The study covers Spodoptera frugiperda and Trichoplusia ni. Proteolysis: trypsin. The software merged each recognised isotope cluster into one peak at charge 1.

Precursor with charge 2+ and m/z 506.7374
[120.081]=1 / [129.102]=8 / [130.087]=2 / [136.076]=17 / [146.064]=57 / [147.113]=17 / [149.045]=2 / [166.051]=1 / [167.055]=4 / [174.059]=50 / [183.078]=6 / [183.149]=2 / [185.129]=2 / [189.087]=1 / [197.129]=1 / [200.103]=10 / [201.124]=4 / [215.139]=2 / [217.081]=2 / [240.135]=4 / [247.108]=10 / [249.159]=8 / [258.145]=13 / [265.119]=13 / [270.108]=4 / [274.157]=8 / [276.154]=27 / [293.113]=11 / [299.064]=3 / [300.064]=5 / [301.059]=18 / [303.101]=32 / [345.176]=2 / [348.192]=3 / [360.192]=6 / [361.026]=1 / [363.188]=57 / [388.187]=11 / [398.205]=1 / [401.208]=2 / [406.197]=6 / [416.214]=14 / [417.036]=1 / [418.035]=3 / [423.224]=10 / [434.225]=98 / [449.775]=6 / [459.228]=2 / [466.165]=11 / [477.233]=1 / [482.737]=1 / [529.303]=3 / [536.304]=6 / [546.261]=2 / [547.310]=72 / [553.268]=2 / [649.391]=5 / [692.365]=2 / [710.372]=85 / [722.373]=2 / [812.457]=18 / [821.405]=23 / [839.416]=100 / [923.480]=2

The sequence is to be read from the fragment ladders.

The 2+ precursor at m/z 506.7374 corresponds to a neutral mass of 1011.460 Da.

y ions, from the C-terminus, starting at water plus a proton (19.018):
y1 147.113: +128.095 = K
y2 276.154: +129.041 = E
y3 363.188: +87.034 = S
y4 434.225: +71.037 = A
y5 547.310: +113.085 = L/I
y6 710.372: +163.062 = Y
y7 839.416: +129.044 = E
MH+ exceeds the last y ion by 173.05, corresponding to M with the terminal +42.01

b-ion series, N-terminus onward, starting at 1.007 (a proton):
b1 174.059: +173.052 = M with the terminal +42.01
b2 303.101: +129.042 = E
b3 466.165: +163.064 = Y

matched_peptide = [Acetyl]-MEYIASEK; calculated_mass = 1011.458 Da. The masses do not tell L from I, so that choice is not read from the ladders.

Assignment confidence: very strong
Peaks accounted for: 129.102 [y1-H2O], 130.087 [y1-NH3], 136.076 [imm(Y)], 146.064 [a1], 147.113 [y1], 174.059 [b1], 185.129 [internal-IA], 189.087 [internal-SE-CO], 217.081 [internal-SE], 258.145 [y2-H2O], 265.119 [internal-EY-CO], 274.157 [y5 2+], 276.154 [y2], 293.113 [internal-EY], 303.101 [b2], 345.176 [y3-H2O], 348.192 [internal-YIA], 363.188 [y3], 388.187 [internal-EYI-H2O], 406.197 [internal-EYI], 416.214 [y4-H2O], 434.225 [y4], 466.165 [b3], 477.233 [internal-EYIA], 529.303 [y5-H2O], 547.310 [y5], 692.365 [y6-H2O], 710.372 [y6], 821.405 [y7-H2O], 839.416 [y7]